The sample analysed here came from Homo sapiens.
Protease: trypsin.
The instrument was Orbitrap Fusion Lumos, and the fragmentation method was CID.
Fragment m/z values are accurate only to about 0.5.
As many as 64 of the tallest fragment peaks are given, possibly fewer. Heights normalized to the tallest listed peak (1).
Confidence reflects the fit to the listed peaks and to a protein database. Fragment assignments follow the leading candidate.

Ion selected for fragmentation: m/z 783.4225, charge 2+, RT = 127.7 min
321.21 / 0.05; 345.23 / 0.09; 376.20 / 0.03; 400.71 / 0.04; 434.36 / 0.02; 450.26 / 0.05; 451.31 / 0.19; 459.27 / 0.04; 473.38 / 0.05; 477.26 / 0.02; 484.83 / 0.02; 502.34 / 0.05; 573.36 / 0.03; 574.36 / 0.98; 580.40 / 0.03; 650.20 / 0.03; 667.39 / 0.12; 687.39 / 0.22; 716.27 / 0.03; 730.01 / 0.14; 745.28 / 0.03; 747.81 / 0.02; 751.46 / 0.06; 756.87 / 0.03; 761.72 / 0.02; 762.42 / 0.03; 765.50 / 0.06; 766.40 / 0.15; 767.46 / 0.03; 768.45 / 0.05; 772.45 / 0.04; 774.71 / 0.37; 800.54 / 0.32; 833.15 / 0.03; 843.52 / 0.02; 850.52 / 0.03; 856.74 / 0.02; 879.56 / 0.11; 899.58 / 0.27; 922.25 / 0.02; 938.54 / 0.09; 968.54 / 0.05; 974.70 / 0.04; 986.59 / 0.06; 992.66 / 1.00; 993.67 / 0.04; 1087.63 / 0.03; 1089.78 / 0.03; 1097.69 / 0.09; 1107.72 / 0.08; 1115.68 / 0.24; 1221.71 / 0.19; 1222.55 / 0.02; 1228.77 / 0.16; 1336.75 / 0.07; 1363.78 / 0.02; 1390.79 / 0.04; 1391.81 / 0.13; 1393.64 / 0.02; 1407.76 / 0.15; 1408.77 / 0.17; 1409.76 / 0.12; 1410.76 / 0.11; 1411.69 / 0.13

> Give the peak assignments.
451.31 -> y3 | 580.40 -> y4 | 667.39 -> y5 | 766.40 -> y6 | 879.56 -> y7 | 992.66 -> y8 | 1107.72 -> y9 | 1221.71 -> y10 | 345.23 -> b1 | 459.27 -> b2 | 574.36 -> b3 | 687.39 -> b4 | 800.54 -> b5 | 899.58 -> b6 | 986.59 -> b7 | 1115.68 -> b8 | 1228.77 -> b9 | 1391.81 -> b10 | 321.21 -> y2-NH3 | 434.36 -> y3-NH3 | 974.70 -> y8-H2O | 968.54 -> b7-H2O | 1097.69 -> b8-H2O | 1087.63 -> a8 | 1363.78 -> a10 | 774.71 -> parent-H2O^2 | 767.46 -> y6 M+1 | 993.67 -> y8 M+1 | 1222.55 -> y10 M+1

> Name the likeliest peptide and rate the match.
(+229.16)-DNDLLVSELYR, 99%